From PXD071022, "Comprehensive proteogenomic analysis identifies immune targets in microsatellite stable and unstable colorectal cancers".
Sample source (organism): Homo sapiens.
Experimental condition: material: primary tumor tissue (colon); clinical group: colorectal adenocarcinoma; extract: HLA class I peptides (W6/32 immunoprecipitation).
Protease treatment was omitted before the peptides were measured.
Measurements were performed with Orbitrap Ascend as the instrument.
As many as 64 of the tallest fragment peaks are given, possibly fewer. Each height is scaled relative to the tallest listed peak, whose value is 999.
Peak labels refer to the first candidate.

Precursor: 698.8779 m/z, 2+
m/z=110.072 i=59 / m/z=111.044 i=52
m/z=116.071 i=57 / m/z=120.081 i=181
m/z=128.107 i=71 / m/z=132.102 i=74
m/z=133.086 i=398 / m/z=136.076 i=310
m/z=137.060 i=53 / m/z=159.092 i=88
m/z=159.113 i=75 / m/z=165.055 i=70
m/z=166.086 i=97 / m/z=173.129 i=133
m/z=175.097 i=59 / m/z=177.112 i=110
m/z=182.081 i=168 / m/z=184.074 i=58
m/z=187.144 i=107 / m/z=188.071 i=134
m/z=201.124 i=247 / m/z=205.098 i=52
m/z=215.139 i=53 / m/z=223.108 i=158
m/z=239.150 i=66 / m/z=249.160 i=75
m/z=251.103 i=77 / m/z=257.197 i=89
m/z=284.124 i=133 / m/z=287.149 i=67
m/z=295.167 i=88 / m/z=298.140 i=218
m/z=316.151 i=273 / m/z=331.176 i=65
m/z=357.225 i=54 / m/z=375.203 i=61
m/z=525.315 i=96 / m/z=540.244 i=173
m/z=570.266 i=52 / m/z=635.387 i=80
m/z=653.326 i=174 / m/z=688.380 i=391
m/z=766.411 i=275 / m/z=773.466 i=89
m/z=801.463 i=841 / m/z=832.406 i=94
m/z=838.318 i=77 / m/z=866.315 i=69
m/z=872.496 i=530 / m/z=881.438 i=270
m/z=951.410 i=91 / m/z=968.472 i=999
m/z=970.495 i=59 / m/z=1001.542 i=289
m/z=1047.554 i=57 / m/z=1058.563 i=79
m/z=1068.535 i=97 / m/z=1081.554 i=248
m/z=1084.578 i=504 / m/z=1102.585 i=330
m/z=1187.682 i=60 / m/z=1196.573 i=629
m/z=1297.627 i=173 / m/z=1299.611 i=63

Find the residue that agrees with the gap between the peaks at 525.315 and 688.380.
The match is tyrosine (Y): gap 163.065, residue mass 163.063.

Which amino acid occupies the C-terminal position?
Y, that is, tyrosine.

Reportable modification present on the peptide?
No reportable modification.

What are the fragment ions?
136.076 -> imm Y, 182.081 -> y1, 295.167 -> y2, 357.225 -> b3, 525.315 -> b5, 688.380 -> b6, 773.466 -> a7, 801.463 -> b7, 872.496 -> b8, 1001.542 -> b9, 1084.578 -> b10-H2O, 1102.585 -> b10

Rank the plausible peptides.
RSIPAYLAETLY [0.99]
Probable second peptide in the scan: VTDISDLIRDSY/2 at m/z 698.85, with 201.124 -> b2, 316.151 -> b3, 540.244 -> y4, 653.326 -> y5, 766.411 -> y6, 881.438 -> y7, 968.472 -> y8, 1081.554 -> y9, 1297.627 -> y11